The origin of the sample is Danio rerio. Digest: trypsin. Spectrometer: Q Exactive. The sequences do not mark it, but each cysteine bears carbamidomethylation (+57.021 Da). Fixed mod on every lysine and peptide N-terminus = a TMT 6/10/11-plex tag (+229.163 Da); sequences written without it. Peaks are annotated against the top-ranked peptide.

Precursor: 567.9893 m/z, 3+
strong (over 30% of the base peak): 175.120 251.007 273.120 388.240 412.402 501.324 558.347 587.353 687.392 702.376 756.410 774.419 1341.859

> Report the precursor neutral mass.
The neutral mass is 1700.946 Da, from (m/z − 1.00728) × 3.

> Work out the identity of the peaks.
175.12,y_1
587.35,y_5
702.38,y_6
388.24,b_2
501.32,b_3
558.35,b_4
687.39,b_5
774.42,b_6
273.12,y_2-NH3
756.41,b_6-H2O

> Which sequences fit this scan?
ASIGESLLDVVVDR 0.99

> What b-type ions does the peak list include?
b2, b3, b4, b5 and b6.

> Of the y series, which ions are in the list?
y1, y5 and y6.

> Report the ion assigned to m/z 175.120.
It is y_1 at m/z 175.120: the last residue (R), charge 1+.

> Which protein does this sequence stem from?
Adrenodoxin, mitochondrial (fdx1, E7F7J1), residues 69 to 82.